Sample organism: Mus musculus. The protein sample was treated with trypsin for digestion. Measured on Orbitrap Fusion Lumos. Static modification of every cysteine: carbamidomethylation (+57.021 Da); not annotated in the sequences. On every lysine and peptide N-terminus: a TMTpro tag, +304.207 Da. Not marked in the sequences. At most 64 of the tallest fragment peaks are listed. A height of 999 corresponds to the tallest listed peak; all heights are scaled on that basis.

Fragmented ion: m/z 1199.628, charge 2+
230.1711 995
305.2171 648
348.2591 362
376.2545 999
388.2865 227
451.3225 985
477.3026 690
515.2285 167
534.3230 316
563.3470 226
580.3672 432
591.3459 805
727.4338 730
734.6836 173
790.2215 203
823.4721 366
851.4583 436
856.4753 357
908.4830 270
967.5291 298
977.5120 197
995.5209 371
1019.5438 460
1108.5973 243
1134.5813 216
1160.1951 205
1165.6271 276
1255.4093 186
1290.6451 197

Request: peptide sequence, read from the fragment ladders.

Precursor (2+) at m/z 1199.628: neutral mass 2397.241 Da.

y ladder, starting at 19.018 for water plus a proton, read from the C-terminus:
y1 451.3225: +432.3047 = K(+304.21)
y2 580.3672: +129.0447 = E
y3 727.4338: +147.0666 = F
y4 856.4753: +129.0415 = E
y5 1019.5438: +163.0685 = Y
y6 1134.5813: +115.0375 = D
Delta (MH+ - last y): 1263.67 = an unassigned stretch

b ladder, read from the N-terminal end, beginning with a proton (1.007):
b1 376.2545: +375.2472 = A with the terminal +304.21
b2 477.3026: +101.0481 = T
b3 534.3230: +57.0204 = G
b4 591.3459: +57.0229 = G
b6 851.4583: +260.1124 = maybe L/I + M(+15.99), or P + Y; order not shown
b7 908.4830: +57.0247 = G
b8 995.5209: +87.0379 = S
b9 1108.5973: +113.0764 = L/I
b10 1165.6271: +57.0298 = G

Between the cleavages of b 1165.6271 and y 1134.5813, by the precursor mass: 99.05 = V

Partial sequence: ATGG<gap 260.1124>GSLGVDYEFEK. L = Leu or Ile.

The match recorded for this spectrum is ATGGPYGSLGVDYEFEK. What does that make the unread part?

260.1124 = PY (calculated 260.116)
Total: 2397.235 Da calculated, 2397.241 Da from the precursor.

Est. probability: 99%
Explained peaks: tag ion (305.2171), a_1 (348.2591), b_1 (376.2545), y_1 (451.3225), b_2 (477.3026), b_3 (534.3230), y_2-NH3 (563.3470), y_2 (580.3672), b_4 (591.3459), y_3 (727.4338), a_6 (823.4721), b_6 (851.4583), y_4 (856.4753), b_7 (908.4830), a_8 (967.5291), b_8-H2O (977.5120), b_8 (995.5209), y_5 (1019.5438), b_9 (1108.5973), y_6 (1134.5813), b_10 (1165.6271), y_8 (1290.6451)